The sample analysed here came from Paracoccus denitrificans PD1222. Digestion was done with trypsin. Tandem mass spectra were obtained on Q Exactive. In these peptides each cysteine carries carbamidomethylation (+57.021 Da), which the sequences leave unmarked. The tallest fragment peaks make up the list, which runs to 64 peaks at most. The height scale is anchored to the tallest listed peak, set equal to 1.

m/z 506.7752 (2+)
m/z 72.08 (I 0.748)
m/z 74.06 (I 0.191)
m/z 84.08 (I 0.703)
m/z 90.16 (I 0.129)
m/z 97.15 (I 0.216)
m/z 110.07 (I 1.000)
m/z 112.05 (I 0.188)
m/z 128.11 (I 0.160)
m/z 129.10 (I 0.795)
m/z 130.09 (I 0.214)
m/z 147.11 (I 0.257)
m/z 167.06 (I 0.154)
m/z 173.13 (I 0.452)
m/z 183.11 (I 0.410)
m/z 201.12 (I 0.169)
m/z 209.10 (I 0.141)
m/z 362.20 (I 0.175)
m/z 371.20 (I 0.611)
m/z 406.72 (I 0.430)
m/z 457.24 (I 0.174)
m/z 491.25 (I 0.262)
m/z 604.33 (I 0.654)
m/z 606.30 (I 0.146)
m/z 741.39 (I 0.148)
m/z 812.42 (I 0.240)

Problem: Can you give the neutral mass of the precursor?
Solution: In daltons, 1011.536, from (m/z − 1.00728) × 2.

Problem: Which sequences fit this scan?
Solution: VTAHIETGGK
Confidence: very strong, 99%

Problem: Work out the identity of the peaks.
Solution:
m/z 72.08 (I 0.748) imm. V
m/z 74.06 (I 0.191) imm. T
m/z 84.08 (I 0.703) imm. K-NH3
m/z 90.16 (I 0.129) ?
m/z 97.15 (I 0.216) ?
m/z 110.07 (I 1.000) imm. H
m/z 112.05 (I 0.188) ?
m/z 128.11 (I 0.160) ?
m/z 129.10 (I 0.795) y1-H2O
m/z 130.09 (I 0.214) y1-NH3
m/z 147.11 (I 0.257) y1
m/z 167.06 (I 0.154) ?
m/z 173.13 (I 0.452) a2
m/z 183.11 (I 0.410) b2-H2O
m/z 201.12 (I 0.169) b2
m/z 209.10 (I 0.141) int AH
m/z 362.20 (I 0.175) y4
m/z 371.20 (I 0.611) y7++
m/z 406.72 (I 0.430) y8++
m/z 457.24 (I 0.174) y9++
m/z 491.25 (I 0.262) y5
m/z 604.33 (I 0.654) y6
m/z 606.30 (I 0.146) ?
m/z 741.39 (I 0.148) y7
m/z 812.42 (I 0.240) y8

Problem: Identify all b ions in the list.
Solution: b2.

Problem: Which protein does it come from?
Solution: Dihydrolipoyl dehydrogenase (Pden_0611, A1AZM9), residues 246 to 255.

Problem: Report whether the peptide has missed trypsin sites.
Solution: Count: 0.

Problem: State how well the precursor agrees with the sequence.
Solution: The error is +0.9 ppm relative to the theoretical m/z of 506.7747.